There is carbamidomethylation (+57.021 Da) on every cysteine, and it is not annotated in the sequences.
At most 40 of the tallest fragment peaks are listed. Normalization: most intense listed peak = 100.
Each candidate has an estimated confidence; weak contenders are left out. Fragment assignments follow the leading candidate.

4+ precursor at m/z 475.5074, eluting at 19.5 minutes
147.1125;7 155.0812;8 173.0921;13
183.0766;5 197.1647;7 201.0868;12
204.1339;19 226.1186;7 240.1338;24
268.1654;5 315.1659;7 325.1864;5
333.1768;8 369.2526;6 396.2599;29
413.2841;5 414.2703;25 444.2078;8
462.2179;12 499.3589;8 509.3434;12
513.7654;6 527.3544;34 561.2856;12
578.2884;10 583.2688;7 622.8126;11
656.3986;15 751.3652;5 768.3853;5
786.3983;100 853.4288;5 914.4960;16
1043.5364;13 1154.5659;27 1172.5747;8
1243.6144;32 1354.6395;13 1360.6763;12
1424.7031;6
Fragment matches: 147.1125 = y1+ +K; 204.1339 = y2+ +G; 333.1768 = y3+ +E; 462.2179 = y4+ +E; 561.2856 = y5+ +V; 786.3983 = y7+ +PQ; 914.4960 = y8+ +K; 1043.5364 = y9+ +E; 1172.5747 = y10+ +E; 1243.6144 = y11+ +A; 414.2703 = b4+; 527.3544 = b5+ +L; 656.3986 = b6+ +E; 315.1659 = y3-H2O+; 444.2078 = y4-H2O+; 768.3853 = y7-H2O+; 1154.5659 = y10-H2O+; 1354.6395 = y12-H2O+; 396.2599 = b4-H2O+; 509.3434 = b5-H2O+; 499.3589 = a5+; 155.0812 = internal-AT-H2O; 173.0921 = internal-AT; 183.0766 = internal-EA-H2O; 201.0868 = internal-EA; 226.1186 = internal-PQ; 325.1864 = internal-PQV; 583.2688 = internal-PQVEE
First choice: KLATLEAEEKPQVEEGK 0.99
Mods: none; Formula: C82H139N21O30; Calculated monoisotopic mass: 1897.9997 Da; Intensity explained: 82%; Cleavages seen: 12 of 16; Protein match: Tetratricopeptide SHNi-TPR domain-containing protein (SMACR_07816, A0A8S8ZRA2); Protein positions: 216-232; Protein's organism: Sordaria macrospora; Order taken from the database: K1-T4, P11-Q12

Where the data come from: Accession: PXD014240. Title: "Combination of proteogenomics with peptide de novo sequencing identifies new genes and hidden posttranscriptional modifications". Organism of origin: Sordaria macrospora. Proteins were cut into peptides with trypsin.